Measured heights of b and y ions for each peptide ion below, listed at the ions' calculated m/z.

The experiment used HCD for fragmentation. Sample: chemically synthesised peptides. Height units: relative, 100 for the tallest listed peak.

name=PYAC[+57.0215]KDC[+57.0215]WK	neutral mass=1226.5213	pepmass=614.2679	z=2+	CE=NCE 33
"Product m/z","RelativeIntensity","label"
"967.412","100","y7"
"261.123","64","b2"
"565.742","45","y8++"
"1130.476","44","y8"
"896.375","42","y6"
"493.223","37","y3"
"608.250","30","y4"
"736.345","26","y5"
"332.160","23","b3"
"484.210","19","y7++"
"147.113","18","y1"
"333.192","13","y2"
"448.691","13","y6++"
"492.191","7","b4"
"735.313","7","b6"
"895.344","5","b7"
"620.286","5","b5"
"1081.423","4","b8"
"541.215","2","b8++"
"448.175","2","b7++"
"368.676","1","y5++"
"368.160","1","b6++"
END

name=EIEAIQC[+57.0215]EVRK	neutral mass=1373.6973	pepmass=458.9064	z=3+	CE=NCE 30
"Product m/z","RelativeIntensity","label"
"691.356","100","y5"
"819.414","85","y6"
"502.271","74","y8++"
"566.793","69","y9++"
"466.753","65","y7++"
"410.211","60","y6++"
"147.113","35","y1"
"243.134","32","b2"
"402.282","22","y3"
"531.325","21","y4"
"346.181","19","y5++"
"303.214","18","y2"
"932.498","14","y7"
"623.335","4","y10++"
"443.214","3","b4"
END

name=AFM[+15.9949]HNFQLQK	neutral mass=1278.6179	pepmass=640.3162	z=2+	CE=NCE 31
"Product m/z","RelativeIntensity","label"
"147.113","100","y1"
"914.484","85","y7"
"892.377","68","b7"
"219.113","53","b2"
"777.425","52","y6"
"531.263","45","y8++"
"1005.461","42","b8"
"457.746","23","y7++"
"764.318","22","b6"
"663.382","19","y5"
"275.171","17","y2"
"604.798","15","y9++"
END